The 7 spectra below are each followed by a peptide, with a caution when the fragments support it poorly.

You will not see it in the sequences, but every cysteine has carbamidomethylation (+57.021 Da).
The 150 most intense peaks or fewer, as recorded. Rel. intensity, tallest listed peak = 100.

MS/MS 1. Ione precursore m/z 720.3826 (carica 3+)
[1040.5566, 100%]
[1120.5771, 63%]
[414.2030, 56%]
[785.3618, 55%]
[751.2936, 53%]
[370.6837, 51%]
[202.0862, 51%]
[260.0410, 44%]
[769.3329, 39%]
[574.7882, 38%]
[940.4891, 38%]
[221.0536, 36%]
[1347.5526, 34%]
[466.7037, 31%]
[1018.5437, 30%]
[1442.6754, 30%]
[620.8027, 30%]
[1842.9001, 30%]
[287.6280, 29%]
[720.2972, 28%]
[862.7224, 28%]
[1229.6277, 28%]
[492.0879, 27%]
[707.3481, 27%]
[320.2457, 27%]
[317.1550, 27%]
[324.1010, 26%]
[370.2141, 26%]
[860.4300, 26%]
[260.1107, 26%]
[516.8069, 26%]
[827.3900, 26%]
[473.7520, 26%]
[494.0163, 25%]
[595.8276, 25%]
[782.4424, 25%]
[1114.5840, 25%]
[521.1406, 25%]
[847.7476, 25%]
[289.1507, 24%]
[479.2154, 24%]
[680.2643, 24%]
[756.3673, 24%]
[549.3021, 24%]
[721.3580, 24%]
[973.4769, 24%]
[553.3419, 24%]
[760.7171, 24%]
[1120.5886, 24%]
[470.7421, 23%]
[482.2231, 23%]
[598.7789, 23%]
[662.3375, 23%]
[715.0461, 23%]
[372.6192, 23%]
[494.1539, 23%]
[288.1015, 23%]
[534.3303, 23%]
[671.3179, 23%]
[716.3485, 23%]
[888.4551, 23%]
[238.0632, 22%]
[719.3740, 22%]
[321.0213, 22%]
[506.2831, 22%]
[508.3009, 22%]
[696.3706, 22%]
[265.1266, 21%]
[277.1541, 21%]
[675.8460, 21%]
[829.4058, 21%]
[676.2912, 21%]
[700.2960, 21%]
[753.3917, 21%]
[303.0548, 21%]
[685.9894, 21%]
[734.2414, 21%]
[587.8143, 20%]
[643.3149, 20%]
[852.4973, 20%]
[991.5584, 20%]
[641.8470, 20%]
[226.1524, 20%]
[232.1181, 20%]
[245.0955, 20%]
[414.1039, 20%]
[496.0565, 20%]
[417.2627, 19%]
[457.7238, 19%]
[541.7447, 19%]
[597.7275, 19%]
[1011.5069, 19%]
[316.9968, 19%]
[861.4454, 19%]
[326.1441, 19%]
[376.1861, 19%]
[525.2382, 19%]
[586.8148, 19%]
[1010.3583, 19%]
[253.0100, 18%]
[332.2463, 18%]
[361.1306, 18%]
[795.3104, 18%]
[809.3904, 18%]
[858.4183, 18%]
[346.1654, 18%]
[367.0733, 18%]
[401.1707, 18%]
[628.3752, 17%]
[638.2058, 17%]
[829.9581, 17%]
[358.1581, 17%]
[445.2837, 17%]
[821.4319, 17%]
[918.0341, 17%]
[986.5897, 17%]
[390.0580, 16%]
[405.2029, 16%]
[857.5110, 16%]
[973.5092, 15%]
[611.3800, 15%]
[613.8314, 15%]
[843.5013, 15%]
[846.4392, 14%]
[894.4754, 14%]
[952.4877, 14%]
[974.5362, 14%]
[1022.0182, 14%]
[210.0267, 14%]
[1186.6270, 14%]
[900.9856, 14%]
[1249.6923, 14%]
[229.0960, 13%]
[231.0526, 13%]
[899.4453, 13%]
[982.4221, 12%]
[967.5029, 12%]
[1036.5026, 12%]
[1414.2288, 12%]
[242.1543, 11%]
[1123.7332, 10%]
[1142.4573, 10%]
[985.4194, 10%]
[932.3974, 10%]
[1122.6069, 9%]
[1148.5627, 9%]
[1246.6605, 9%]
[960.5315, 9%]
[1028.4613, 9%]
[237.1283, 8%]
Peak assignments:
- 860.4300: y8
- 973.5092: y9 +I
- 1120.5886: y10 +F
- 643.3149: b6
- 370.6837: b7^2+ +P
- 827.3900: b8 +S
- 414.2030: b8^2+
- 940.4891: b9 +I
- 470.7421: b9^2+
- 1186.6270: b11 +VF
- 1842.9001: b17
- 809.3904: b8-18
- 405.2029: b8-18^2+
- 641.8470: b12-17^2+
Candidate: TARENAPSIVFIDEIDAIGK (90%)
Chemical formula: C95H155N25O32

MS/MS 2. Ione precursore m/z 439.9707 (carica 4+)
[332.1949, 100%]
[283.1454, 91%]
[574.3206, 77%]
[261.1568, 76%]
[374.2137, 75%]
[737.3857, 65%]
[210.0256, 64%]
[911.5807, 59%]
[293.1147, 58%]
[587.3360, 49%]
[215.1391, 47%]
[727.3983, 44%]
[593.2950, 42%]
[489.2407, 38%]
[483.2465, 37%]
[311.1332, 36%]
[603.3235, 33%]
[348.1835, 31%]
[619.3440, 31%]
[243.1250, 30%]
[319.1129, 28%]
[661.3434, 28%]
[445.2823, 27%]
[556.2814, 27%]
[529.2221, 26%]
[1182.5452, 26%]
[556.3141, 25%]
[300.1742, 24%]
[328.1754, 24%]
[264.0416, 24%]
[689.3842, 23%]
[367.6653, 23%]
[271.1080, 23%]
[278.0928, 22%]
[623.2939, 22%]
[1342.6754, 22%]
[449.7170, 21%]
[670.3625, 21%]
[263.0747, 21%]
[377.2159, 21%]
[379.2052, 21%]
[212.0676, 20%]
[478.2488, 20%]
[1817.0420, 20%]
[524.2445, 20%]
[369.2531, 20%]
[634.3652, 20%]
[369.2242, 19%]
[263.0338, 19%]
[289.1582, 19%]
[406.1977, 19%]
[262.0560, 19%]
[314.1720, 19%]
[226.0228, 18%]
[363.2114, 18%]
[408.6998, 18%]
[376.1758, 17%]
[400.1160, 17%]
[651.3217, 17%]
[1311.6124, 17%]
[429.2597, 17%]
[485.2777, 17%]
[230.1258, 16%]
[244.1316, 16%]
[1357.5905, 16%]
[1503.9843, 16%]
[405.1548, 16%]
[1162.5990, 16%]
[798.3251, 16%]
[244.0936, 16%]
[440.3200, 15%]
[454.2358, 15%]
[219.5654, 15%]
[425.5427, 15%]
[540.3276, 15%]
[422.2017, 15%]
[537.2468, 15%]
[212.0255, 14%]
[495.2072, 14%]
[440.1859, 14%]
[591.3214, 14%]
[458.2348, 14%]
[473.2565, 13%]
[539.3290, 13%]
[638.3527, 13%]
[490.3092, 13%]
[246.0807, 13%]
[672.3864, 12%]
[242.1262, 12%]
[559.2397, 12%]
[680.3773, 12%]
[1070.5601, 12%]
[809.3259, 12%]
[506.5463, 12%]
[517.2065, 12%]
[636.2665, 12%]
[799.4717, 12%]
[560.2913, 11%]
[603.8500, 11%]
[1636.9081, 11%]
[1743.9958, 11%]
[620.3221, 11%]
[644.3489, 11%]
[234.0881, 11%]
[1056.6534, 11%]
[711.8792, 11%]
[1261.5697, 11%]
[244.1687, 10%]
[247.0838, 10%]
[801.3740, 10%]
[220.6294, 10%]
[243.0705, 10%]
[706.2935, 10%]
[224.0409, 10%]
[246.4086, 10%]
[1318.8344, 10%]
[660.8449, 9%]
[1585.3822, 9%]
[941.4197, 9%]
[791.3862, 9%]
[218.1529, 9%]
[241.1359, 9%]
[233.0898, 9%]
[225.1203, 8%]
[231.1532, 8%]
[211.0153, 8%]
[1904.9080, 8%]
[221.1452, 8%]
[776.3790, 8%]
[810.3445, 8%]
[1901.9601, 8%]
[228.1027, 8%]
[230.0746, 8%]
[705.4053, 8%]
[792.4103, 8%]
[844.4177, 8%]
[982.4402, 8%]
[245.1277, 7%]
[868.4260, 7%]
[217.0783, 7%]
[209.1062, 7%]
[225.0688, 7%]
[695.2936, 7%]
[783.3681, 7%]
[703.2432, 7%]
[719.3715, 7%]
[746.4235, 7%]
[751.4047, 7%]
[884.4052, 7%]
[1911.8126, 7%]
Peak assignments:
- 374.2137: y4
- 560.2913: y5 +W
- 1342.6754: y12
- 801.3740: b6
- 449.7170: b7^2+ +P
- 783.3681: b6-18
Candidate: EREKEEPALDWGAAR (90%)
Chemical formula: C75H117N23O26

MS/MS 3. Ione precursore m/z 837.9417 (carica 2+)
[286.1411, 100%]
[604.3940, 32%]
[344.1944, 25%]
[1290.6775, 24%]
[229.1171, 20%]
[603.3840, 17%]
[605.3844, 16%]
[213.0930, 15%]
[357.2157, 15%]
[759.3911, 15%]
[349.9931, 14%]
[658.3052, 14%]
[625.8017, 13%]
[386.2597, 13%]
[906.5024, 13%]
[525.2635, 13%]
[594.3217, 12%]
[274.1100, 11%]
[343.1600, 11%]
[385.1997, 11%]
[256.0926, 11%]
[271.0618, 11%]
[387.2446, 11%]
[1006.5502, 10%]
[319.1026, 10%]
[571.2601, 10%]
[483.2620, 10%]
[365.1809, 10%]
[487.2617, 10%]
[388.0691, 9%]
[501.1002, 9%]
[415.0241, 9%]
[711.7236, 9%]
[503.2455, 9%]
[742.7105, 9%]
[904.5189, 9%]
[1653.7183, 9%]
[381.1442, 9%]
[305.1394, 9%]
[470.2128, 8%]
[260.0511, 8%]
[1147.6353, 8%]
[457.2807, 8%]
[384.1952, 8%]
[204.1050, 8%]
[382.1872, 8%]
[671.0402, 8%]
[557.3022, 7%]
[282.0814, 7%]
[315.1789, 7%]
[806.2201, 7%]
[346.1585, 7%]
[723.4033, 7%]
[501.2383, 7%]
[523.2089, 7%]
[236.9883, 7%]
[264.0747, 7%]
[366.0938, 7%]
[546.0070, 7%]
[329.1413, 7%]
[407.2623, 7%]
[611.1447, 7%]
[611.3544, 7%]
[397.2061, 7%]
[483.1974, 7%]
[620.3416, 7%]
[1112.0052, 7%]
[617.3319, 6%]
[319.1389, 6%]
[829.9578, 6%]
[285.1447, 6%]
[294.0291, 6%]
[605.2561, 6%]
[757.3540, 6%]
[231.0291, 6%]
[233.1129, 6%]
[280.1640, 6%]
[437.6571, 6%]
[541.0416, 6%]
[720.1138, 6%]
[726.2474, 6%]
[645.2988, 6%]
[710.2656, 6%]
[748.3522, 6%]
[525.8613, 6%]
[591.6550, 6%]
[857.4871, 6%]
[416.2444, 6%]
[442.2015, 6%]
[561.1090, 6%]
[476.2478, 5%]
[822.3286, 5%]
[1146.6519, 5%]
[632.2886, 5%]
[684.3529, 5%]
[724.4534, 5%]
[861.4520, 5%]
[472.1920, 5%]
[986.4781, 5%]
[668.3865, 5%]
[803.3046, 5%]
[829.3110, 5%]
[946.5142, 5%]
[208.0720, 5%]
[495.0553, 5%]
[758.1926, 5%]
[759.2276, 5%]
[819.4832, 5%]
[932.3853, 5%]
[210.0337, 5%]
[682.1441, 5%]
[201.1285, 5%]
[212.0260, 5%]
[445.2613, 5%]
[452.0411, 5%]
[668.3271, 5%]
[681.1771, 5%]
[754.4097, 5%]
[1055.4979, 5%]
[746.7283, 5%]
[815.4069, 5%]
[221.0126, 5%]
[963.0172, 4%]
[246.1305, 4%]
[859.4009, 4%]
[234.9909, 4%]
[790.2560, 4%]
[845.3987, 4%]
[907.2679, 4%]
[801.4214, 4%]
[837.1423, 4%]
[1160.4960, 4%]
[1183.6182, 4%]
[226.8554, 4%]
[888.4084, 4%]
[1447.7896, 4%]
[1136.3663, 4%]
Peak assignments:
- 407.2623: y3 +FIK
- 603.3840: y5 +PV
- 617.3319: y10^2+
- 1290.6775: y11 +G
- 229.1171: b2 +DL
- 286.1411: b3 +G
- 658.3052: b7
Candidate: DLGVGSELWDPVFIK (99%)
Chemical formula: C79H119N17O23

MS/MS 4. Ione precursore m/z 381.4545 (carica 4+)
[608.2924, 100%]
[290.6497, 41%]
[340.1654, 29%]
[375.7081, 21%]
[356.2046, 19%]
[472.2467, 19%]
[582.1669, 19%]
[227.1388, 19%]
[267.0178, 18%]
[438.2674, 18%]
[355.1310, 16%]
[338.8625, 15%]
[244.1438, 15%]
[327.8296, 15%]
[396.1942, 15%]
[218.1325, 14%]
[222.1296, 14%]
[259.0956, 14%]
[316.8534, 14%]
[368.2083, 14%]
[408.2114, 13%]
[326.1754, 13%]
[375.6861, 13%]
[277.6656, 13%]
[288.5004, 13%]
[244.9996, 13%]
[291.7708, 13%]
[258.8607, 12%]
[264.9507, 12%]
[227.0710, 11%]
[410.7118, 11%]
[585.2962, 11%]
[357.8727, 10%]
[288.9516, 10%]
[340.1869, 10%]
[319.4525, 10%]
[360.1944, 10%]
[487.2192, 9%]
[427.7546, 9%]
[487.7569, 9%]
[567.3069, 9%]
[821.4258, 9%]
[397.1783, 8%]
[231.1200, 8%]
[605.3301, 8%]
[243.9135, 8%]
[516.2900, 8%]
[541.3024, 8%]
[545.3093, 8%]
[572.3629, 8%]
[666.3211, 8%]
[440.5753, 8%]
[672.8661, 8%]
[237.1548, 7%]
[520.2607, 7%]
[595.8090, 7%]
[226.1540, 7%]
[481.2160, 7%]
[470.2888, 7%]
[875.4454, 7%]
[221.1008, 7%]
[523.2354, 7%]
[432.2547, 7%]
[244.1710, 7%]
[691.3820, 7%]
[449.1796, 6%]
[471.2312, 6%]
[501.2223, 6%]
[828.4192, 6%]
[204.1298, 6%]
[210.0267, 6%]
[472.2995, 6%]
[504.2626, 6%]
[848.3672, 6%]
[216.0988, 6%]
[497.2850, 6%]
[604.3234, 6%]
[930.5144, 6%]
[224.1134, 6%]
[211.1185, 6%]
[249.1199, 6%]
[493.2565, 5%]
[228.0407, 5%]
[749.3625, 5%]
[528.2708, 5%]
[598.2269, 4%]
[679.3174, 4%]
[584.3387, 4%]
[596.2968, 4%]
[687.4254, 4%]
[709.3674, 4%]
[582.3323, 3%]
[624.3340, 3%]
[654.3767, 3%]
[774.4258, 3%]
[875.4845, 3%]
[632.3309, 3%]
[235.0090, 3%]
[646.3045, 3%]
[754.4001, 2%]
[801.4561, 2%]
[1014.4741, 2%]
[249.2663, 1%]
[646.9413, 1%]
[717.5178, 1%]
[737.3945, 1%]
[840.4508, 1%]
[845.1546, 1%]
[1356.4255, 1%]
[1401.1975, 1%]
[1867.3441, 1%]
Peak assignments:
- 632.3309: y5
- 471.2312: b4
- 608.2924: b5 +H
- 679.3174: b6 +A
- 340.1654: b6^2+
- 624.3340: b11^2+
- 501.2223: y4-18
- 244.1438: a2
Candidate: DRAQHAVILDQEK (70%)

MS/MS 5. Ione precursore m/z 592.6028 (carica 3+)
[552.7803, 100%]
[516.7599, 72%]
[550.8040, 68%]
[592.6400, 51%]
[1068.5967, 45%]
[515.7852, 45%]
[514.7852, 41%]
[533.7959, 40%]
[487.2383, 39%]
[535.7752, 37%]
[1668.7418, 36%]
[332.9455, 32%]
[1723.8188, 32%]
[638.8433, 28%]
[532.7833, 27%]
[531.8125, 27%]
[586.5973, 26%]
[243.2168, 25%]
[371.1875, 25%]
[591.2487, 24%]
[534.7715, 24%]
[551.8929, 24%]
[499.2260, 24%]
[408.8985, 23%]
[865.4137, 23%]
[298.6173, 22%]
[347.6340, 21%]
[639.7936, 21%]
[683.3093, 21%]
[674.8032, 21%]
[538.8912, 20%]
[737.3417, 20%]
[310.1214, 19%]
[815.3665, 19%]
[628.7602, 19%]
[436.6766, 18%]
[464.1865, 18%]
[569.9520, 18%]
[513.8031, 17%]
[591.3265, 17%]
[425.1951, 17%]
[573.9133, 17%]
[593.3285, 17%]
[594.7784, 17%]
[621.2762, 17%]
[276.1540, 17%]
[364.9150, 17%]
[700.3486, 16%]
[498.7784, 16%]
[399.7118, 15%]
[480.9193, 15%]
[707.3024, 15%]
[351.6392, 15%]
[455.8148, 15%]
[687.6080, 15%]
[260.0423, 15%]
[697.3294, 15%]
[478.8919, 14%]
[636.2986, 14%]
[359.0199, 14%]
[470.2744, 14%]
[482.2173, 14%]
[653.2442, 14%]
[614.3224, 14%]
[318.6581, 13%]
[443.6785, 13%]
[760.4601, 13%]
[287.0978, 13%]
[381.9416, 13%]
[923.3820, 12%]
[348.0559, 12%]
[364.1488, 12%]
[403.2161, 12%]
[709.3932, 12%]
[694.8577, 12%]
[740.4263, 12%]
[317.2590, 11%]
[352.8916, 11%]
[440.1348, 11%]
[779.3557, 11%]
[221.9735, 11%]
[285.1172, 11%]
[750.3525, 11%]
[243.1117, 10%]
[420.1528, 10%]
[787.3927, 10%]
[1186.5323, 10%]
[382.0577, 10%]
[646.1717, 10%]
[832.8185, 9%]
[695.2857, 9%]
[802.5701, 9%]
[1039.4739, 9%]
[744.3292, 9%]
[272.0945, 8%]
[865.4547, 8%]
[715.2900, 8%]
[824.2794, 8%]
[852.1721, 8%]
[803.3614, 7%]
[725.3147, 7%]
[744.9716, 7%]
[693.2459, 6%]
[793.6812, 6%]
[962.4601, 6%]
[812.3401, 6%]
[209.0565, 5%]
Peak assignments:
- 276.1540: y2 +EK
- 636.2986: y5 +TCV
- 318.6581: y5^2+
- 737.3417: y6 +T
- 865.4137: y7 +Q
- 674.8032: y12^2+
- 243.1117: b2 +QN
- 499.2260: b5 +NAA
- 725.3147: b7 +PE
- 815.3665: y15-18^2+
- 707.3024: b7-18
- 586.5973: precursor-18^3+
Candidate: QNNAAPEGEQTTCVEK (90%)
Chemical formula: C70H114N22O30S

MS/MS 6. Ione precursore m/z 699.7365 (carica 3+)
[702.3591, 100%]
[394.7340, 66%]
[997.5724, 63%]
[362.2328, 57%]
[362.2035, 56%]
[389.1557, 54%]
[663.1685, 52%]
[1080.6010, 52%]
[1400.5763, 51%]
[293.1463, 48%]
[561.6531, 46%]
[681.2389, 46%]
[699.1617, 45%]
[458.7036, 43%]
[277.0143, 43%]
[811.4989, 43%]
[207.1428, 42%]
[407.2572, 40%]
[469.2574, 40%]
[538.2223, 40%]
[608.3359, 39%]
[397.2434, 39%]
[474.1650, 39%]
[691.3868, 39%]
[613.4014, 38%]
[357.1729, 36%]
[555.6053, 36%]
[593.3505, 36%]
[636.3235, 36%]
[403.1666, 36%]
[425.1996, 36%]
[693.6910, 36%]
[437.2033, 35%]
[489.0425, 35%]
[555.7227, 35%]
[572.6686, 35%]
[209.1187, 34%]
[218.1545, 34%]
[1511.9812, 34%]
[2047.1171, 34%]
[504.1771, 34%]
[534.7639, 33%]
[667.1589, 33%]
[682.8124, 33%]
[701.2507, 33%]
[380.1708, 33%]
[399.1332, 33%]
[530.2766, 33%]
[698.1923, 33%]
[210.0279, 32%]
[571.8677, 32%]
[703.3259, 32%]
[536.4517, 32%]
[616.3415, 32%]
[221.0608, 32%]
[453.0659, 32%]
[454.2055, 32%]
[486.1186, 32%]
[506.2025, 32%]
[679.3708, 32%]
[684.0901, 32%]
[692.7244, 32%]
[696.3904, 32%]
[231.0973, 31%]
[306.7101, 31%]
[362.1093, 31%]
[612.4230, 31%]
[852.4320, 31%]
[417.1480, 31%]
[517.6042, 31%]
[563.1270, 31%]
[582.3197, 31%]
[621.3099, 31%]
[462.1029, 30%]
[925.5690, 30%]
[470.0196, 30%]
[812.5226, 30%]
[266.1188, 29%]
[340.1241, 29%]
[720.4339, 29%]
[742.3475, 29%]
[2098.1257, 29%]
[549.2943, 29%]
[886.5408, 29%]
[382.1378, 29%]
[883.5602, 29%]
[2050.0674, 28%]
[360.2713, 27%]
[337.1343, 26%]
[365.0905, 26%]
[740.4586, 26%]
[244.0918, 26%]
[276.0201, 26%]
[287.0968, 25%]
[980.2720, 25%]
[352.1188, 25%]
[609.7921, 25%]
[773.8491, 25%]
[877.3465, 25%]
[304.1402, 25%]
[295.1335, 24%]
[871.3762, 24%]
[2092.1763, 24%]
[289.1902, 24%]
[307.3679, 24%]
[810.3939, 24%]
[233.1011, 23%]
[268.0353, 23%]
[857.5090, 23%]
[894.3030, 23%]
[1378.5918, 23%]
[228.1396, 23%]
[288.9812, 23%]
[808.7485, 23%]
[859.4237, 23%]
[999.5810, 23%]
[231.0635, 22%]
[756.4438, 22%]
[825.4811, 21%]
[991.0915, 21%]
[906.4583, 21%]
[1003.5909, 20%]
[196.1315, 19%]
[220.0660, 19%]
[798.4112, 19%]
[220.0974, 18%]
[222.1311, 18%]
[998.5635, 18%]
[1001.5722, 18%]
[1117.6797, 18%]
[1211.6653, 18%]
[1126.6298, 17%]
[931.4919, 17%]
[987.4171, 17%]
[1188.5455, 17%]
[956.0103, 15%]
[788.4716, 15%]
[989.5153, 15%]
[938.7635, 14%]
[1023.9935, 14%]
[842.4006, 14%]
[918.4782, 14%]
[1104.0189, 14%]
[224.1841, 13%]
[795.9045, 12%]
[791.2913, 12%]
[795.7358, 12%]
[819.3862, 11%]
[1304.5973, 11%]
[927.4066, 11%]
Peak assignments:
- 289.1902: y3 +AAK
- 306.7101: y6^2+ +PIL
- 740.4586: y7 +Q
- 811.4989: y8 +A
- 997.5724: y10 +DA
- 1211.6653: y12 +DV
- 998.5635: y20^2+
- 362.2035: b3 +TFL
- 886.5408: b9
- 1001.5722: b10 +D
Candidate: TFLVGIVGVDVDAAQPILAAK (90%)
Chemical formula: C97H161N23O28

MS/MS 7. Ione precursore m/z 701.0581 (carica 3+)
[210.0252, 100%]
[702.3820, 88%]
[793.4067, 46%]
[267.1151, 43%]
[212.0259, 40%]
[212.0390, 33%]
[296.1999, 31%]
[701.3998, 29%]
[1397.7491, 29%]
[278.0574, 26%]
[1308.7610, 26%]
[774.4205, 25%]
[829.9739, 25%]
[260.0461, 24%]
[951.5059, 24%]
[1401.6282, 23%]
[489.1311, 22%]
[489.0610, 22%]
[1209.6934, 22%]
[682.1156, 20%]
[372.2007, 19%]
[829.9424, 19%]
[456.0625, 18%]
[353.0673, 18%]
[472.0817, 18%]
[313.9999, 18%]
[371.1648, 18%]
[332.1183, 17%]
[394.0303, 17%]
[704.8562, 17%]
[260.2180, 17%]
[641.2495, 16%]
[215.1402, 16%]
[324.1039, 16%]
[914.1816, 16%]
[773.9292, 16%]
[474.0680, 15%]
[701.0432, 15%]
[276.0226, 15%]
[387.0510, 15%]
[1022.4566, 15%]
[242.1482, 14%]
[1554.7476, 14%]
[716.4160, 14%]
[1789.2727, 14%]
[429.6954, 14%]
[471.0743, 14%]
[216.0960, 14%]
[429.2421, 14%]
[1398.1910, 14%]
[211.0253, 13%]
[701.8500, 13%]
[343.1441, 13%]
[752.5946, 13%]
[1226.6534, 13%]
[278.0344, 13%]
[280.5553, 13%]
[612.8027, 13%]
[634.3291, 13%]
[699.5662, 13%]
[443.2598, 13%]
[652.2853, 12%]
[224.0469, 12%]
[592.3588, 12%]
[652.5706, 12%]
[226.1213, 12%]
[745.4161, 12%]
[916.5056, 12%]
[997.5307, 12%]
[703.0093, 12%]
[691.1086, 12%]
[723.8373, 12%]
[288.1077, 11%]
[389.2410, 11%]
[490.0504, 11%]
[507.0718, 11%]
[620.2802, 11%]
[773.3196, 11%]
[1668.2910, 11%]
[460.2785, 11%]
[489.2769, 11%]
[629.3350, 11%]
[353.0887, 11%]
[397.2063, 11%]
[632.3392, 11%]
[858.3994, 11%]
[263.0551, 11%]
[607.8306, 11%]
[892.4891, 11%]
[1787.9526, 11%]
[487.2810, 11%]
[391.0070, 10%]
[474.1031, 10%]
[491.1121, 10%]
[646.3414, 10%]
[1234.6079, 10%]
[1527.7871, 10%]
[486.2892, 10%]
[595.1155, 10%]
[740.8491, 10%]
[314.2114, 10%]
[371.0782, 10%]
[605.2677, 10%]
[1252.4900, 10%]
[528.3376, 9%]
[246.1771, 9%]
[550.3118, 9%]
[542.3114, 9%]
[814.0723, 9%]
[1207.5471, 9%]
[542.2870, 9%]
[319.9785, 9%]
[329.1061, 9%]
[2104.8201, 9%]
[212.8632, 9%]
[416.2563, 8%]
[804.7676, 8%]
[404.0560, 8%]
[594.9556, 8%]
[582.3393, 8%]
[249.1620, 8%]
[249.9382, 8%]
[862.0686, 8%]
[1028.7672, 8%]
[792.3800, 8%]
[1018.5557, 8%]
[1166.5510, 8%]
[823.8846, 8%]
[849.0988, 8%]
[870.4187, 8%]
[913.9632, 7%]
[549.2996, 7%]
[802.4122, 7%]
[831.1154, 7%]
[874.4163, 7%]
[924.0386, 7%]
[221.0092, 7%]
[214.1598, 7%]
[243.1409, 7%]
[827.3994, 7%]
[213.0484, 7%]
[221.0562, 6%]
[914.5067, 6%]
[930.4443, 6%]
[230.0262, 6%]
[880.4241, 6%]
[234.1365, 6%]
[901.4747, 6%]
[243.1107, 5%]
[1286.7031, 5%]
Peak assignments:
- 389.2410: y3 +ELK
- 460.2785: y4 +A
- 646.3414: y6 +AD
- 793.4067: y7 +F
- 397.2063: y7^2+
- 892.4891: y8 +V
- 829.9739: y16^2+
- 1787.9526: y17 +E
- 314.2114: b3 +VTL
- 443.2598: b9^2+
- 1209.6934: b12 +PNI
- 1308.7610: b13 +V
- 1527.7871: y15-18
- 296.1999: b3-18
Candidate: VTLELGGKSPNIVFADAELK (90%)
Chemical formula: C95H157N23O30

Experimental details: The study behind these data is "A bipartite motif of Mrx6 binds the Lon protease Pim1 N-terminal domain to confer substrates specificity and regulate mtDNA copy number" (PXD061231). Taxon: Saccharomyces cerevisiae. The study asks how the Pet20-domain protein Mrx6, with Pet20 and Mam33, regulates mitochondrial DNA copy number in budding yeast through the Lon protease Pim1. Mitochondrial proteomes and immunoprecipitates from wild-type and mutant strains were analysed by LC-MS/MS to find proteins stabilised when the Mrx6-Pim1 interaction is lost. Enzymatic digestion was performed using trypsin. Spectra from impact II. Note that fragments of known charge are reported as if singly charged.